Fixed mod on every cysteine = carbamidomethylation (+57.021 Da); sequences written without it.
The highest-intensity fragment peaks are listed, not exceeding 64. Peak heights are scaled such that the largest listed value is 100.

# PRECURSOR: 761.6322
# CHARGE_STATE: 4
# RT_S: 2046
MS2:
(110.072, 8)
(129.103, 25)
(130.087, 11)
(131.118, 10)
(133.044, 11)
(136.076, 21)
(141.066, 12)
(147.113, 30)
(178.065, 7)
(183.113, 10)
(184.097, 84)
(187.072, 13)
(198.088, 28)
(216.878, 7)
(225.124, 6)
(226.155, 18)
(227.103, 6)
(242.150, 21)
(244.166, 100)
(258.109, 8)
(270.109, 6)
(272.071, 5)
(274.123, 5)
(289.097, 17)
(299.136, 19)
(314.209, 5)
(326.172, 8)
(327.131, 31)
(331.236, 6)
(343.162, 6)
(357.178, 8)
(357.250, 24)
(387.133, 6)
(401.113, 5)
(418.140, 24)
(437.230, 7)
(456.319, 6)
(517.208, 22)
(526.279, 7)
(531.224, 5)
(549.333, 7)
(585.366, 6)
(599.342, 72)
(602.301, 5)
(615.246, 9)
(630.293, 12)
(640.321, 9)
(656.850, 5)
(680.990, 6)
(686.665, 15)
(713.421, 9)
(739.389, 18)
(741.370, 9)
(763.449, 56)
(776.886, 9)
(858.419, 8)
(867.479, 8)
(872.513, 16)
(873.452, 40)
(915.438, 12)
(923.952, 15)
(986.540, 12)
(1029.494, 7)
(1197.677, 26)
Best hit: LQFHNVKPECLDAYNK(succ)ICQEVLPK
Match probability: 0.99
Elemental formula: C135H211N35O41S2; Share of listed intensity explained: 52%; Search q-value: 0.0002; Source protein: Protein NipSnap homolog 2 (Nipsnap2, O55126); Organism: Mus musculus; Measured neutral mass: 3042.500 Da; Order taken from the database: L1-Q2, F3-H4, P8-D12
Marked peaks: 110.072 (H immonium); 129.103 (y1-H2O); 130.087 (y1-NH3); 133.044 (C(cam) immonium); 136.076 (Y immonium); 147.113 (y1); 225.124 (b2-NH3); 226.155 (y2-H2O); 242.150 (b2); 244.166 (y2); 357.178 (internal-QEV); 357.250 (y3); 387.133 (internal-PEC); 418.140 (internal-CQE); 437.230 (y7²⁺); 456.319 (y4); 517.208 (internal-CQEV); 526.279 (b4); 531.224 (internal-ICQE); 585.366 (y5); 615.246 (internal-PECLD); 630.293 (internal-K(succ)ICQ); 640.321 (b5); 686.665 (b16³⁺); 713.421 (y6); 739.389 (b6); 741.370 (b12²⁺); 776.886 (b13²⁺); 858.419 (b14²⁺); 867.479 (b7); 873.452 (y7); 915.438 (b15²⁺); 986.540 (y8); 1029.494 (b16²⁺)

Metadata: Sample source (organism): Mus musculus. Sample details: strain: C57BL/6; material: brain tissue; treatment: sham (saline injection); time: 3 days after surgery; extract: succinyllysine-enriched peptides. Proteolytic enzyme: trypsin. Peptides were fragmented with HCD and the spectra were recorded on Q Exactive HF.